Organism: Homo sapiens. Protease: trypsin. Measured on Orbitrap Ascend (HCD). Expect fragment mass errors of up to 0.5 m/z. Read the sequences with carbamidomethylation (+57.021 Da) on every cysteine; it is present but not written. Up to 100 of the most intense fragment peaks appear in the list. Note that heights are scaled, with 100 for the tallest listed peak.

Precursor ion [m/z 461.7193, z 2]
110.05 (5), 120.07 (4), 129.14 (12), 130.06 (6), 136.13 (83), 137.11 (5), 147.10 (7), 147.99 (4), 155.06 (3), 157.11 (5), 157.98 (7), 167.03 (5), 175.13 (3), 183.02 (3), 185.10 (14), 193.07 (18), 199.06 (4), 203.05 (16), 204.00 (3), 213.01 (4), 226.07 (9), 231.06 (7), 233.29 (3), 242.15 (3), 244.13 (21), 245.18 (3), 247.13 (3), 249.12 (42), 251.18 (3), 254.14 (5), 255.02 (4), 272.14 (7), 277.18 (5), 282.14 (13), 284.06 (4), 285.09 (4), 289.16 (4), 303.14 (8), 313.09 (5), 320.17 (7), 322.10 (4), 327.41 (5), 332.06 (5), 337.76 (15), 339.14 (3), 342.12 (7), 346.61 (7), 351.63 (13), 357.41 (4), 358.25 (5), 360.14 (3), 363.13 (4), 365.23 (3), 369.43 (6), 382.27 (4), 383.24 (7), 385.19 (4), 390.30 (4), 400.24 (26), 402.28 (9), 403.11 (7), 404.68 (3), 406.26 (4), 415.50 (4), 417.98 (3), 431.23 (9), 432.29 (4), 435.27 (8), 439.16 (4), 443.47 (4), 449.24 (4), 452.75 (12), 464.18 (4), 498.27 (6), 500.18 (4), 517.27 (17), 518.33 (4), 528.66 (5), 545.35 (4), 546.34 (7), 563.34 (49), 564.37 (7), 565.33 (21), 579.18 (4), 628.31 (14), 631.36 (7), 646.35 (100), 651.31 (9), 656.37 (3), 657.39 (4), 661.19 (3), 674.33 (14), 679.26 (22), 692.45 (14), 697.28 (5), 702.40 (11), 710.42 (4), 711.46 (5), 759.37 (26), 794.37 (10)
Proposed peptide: YIENMSR(+10.01), probability 0.99
Molecular formula: C32[13C]6H61N7[15N]4O13S | Mass error: -1.4 ppm | Source protein: PHD finger protein 6 (PHF6, Q8IWS0) | Location: 313-319
Assignments: y1 185.10, a2 249.12, y2-H2O 254.14, y2 272.14, b2 277.18, y3-H2O 385.19, b3 406.26, p-H2O++ 452.75, y4 517.27, y4 13C 518.33, y5-H2O 628.31, y5 646.35, b5 651.31, y6 759.37